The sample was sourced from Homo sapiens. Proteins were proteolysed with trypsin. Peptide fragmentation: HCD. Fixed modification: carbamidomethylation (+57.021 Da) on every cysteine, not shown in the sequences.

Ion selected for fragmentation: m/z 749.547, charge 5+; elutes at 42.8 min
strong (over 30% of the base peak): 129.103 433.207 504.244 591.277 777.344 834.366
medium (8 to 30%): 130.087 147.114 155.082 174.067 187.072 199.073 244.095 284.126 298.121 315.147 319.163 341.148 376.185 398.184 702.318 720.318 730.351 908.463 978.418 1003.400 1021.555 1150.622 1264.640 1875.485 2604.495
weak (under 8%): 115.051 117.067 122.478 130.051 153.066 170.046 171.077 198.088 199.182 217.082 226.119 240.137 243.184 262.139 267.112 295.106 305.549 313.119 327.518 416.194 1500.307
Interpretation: LWTIHELLQDSKPDKDM[Oxidation]EASEPGEGSGGESAGGGDK
Certainty: 0.90
Lower-ranked matches: none
Modifications: oxidation on M17; Molecular formula: C156H243N43O62S; Matched intensity: 70%; Species: Homo sapiens
Peak assignments:
147.114: y1 +K
262.139: y2 +D
319.163: y3 +G
376.185: y4 +G
433.207: y5 +G
504.244: y6 +A
591.277: y7 +S
720.318: y8 +E
777.344: y9 +G
834.366: y10 +G
978.418: y12 +GS
129.103: y1-H2O
130.087: y1-NH3
702.318: y8-H2O
115.051: GG internal
155.082: PG internal
187.072: GE internal
199.073: SE-H2O internal
217.082: SE internal
244.095: QD internal
267.112: HE internal
284.126: EPG internal
341.148: PGEG internal